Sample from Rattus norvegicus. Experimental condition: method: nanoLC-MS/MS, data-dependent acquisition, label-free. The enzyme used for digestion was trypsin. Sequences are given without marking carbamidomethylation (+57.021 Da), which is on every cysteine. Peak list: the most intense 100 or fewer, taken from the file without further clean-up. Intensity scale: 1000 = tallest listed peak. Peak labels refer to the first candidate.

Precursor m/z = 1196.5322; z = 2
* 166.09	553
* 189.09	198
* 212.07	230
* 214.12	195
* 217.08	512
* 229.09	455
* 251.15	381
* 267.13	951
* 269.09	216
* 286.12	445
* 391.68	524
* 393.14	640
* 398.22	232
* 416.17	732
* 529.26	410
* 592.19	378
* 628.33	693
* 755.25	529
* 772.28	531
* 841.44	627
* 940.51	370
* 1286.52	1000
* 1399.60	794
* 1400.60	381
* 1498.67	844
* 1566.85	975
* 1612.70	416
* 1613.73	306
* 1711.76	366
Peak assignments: 166.09 y_1; 189.09 a_2; 214.12 VN internal; 217.08 b_2; 229.09 NN internal; 251.15 HL internal; 267.13 y_2; 286.12 NNG internal; 393.14 YDN internal; 398.22 FHL internal; 416.17 MFH internal; 529.26 MFHL internal; 592.19 b_5-NH3; 755.25 b_6-NH3; 772.28 b_6; 1286.52 b_10; 1399.60 b_11; 1400.60 b_11 13C; 1498.67 b_12; 1612.70 b_13
Putative IDs:
1. TDYDNYVMFHLVNVNNGETF 90%
Formula: C107H150N26O35S
Monoisotopic mass: 2391.0478 Da
Error: +0.9 ppm
Explained intensity: 71%
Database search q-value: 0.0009
Species: Rattus norvegicus
Observed mass: 2391.050 Da
Cleavage: one end was not made by the enzyme